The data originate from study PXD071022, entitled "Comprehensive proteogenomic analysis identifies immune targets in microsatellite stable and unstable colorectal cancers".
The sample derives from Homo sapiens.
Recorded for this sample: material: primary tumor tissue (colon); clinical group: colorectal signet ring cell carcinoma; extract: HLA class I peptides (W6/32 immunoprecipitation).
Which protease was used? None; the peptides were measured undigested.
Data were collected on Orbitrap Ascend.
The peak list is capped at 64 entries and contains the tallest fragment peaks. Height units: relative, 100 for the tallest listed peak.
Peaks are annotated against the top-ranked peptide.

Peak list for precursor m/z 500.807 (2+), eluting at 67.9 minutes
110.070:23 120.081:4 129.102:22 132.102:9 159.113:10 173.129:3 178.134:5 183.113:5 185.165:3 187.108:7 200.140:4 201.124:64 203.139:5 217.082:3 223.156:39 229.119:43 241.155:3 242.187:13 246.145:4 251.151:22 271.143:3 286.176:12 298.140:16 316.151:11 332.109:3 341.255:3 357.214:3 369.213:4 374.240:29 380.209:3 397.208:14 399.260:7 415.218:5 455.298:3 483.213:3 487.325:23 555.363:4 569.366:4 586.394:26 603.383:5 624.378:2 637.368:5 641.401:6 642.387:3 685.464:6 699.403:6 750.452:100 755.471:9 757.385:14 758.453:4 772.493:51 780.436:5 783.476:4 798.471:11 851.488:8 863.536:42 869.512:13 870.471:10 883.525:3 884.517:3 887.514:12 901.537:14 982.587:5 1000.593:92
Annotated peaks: y1 at 132.102 | y2 at 246.145 | y3 at 374.240 | y4 at 487.325 | y5 at 586.394 | y6 at 685.464 | y7 at 772.493 | y8 at 901.537 | b2 at 229.119 | b3 at 316.151 | b4 at 415.218 | b7 at 755.471 | b8 at 869.512 | y3-NH3 at 357.214 | y5-NH3 at 569.366 | y8-H2O at 883.525 | y8-NH3 at 884.517 | b3-H2O at 298.140 | b4-H2O at 397.208 | a2 at 201.124 | SVV internal at 286.176 | VIK internal at 341.255 | SVVI internal at 399.260 | VIKN internal at 455.298
Suggested sequence: VESVVIKNL [0.99]
Mods: none
Molecular formula: C45H81N11O14
Calculated mass: 999.5964 Da
Explained intensity: 42%
Bond coverage: 8 of 8
Protein: Myoferlin (MYOF, Q9NZM1)
Protein's organism: Homo sapiens
Stretches of unproven order: none